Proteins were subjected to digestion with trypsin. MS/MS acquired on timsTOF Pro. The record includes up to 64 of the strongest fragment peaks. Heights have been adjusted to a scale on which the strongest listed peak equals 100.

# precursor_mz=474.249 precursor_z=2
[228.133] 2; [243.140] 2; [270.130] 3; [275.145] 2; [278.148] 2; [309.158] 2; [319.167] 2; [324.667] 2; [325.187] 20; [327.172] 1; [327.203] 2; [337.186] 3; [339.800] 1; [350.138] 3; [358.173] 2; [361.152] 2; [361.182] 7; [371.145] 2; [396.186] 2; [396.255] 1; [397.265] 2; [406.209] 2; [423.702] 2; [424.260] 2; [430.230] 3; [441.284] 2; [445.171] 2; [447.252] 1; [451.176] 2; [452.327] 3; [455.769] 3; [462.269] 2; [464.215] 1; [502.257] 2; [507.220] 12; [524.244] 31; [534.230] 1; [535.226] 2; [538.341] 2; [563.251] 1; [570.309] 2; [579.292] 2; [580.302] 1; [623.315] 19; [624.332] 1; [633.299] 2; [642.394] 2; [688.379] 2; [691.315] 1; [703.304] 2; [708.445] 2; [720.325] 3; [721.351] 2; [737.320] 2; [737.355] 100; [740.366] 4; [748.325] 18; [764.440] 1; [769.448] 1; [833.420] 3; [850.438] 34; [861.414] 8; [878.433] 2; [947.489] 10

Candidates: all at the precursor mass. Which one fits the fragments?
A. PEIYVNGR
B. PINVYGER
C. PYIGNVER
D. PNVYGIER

Candidate B.

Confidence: 99%
Peak assignments: y3 +GER 361.182, y4 +Y 524.244, y5 +V 623.315, y6 +N 737.355, y7 +I 850.438, b3 +PIN 325.187, y4-17 507.220, y6-17 720.325, y7-17 833.420, precursor 947.489, int. IN 228.133, int. INV 327.203